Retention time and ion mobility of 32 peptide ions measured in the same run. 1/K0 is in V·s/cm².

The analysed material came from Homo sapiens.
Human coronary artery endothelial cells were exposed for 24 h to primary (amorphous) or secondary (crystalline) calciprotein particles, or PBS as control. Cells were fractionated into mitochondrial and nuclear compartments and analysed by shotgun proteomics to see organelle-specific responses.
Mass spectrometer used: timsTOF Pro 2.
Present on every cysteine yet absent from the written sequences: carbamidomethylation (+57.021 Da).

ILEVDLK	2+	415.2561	25.2	0.784
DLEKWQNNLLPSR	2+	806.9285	31.6	1.049
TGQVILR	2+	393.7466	14.2	0.742
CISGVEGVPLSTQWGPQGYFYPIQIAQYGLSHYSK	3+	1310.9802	51.8	1.166
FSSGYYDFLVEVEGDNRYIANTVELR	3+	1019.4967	50.5	1.056
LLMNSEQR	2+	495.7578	12.0	0.833
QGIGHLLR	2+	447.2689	14.0	0.804
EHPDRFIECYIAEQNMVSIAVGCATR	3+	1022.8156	45.0	1.040
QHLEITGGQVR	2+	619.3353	12.2	0.913
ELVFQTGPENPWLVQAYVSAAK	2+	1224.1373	50.3	1.282
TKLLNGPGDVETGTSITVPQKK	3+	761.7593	23.5	0.999
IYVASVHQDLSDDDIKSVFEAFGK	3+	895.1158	45.5	1.044
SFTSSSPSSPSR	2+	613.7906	9.8	0.861
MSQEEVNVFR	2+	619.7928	22.2	0.890
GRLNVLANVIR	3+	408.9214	28.3	0.735
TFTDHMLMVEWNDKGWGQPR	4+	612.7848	39.8	0.849
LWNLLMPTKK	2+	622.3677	34.1	0.943
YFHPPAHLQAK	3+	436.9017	12.3	0.808
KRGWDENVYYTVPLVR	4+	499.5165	31.8	0.816
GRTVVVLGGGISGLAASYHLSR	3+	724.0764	36.5	1.053
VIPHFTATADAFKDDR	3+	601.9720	24.9	0.889
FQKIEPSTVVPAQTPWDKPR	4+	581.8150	29.7	0.880
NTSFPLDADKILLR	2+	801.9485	41.1	1.099
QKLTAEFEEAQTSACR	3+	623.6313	18.4	0.843
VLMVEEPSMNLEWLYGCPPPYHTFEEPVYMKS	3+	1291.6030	51.2	1.178
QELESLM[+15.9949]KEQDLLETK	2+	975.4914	37.1	1.132
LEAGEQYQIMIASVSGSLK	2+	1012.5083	45.6	1.177
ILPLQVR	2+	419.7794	25.1	0.778
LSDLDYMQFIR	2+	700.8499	44.0	0.971
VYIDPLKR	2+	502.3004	18.2	0.870
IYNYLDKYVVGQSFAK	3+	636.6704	36.0	0.894
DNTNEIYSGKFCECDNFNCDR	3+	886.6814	26.3	0.929